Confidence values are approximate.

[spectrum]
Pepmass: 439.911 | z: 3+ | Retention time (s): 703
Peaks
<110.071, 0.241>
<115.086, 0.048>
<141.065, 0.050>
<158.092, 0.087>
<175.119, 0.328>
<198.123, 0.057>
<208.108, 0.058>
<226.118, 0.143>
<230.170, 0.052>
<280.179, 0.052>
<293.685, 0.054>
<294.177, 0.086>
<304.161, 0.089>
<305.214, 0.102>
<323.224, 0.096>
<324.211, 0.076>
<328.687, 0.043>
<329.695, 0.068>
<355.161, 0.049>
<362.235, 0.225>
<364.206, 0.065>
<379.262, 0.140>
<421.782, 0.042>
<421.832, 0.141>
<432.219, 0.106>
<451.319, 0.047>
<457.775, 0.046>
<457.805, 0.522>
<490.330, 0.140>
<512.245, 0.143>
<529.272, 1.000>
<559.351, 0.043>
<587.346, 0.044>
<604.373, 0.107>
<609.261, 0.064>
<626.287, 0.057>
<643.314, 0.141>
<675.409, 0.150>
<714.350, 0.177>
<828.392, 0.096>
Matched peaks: y(4)+ = 529.272 | y(1)+ = 175.119 | y(6)+ = 714.350 | b(4)+ = 675.409 | internal-PQ = 226.118 | y(4)-NH3+ = 512.245 | y(5)+ = 643.314 | b(2)+ = 490.330 | b(3)+ = 604.373 | y(3)+ = 432.219 | tag ion = 305.214 | y(7)+ = 828.392 | y(2)+ = 304.161 | y(1)-NH3+ = 158.092 | b(3)-NH3++ = 294.177 | b(4)-NH3++ = 329.695 | internal-PQ-CO = 198.123 | y(5)-NH3+ = 626.287 | b(3)-H2O++ = 293.685 | internal-PQE = 355.161 | b(3)-NH3+ = 587.346
Sequence: GK[TMTpro]NANPQER (confident, 99%)
Mods: a TMTpro tag on K2
Calculated mass: 1316.7122 Da
Explained intensity: 61%
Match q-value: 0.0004
Organism: Mus musculus
Order not shown by the fragments: G1-K2

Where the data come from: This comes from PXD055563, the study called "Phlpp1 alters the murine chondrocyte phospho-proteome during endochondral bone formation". Species sampled: Mus musculus. The digestion used trypsin. Tandem mass spectra were obtained on Orbitrap Fusion Lumos.